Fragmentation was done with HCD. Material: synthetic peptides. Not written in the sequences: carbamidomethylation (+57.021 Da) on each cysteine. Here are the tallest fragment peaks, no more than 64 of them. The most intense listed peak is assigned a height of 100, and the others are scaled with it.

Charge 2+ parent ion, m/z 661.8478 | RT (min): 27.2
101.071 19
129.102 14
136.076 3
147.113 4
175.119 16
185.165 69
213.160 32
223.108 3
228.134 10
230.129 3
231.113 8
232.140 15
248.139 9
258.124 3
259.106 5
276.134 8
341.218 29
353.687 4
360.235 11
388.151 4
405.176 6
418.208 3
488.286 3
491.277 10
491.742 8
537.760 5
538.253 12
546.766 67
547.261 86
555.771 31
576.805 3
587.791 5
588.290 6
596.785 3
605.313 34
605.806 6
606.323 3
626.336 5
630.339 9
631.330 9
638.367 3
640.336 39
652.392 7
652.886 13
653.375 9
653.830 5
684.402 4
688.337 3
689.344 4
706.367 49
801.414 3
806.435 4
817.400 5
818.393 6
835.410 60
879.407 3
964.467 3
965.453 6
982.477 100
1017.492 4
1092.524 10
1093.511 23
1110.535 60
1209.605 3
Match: LVQFETNMKGR - secure, 99%
Modifications: none | Monoisotopic mass: 1321.6813 Da | Error: -0.2 ppm | Share of listed intensity explained: 79% | Backbone bonds with an ion: 10 of 10 | Measured neutral mass: 1321.681 Da
Ion assignments: 101.07 = Imm-Q; 175.12 = y1; 185.17 = a2; 213.16 = b2; 228.13 = internal-VQ; 232.14 = y2; 248.14 = internal-QF-CO; 276.13 = internal-QF; 341.22 = b3; 353.69 = y6++; 360.24 = y3; 405.18 = internal-QFE; 418.21 = y7++; 488.29 = b4; 491.28 = y4; 491.74 = y8++; 546.77 = y9-H2O++; 547.26 = y9-NH3++; 555.77 = y9++; 588.29 = y5-NH3; 605.31 = y5; 689.34 = y6-NH3; 706.37 = y6; 817.40 = y7-H2O; 835.41 = y7; 964.47 = y8-H2O; 965.45 = y8-NH3; 982.48 = y8; 1092.52 = y9-H2O; 1093.51 = y9-NH3; 1110.54 = y9; 1209.61 = y10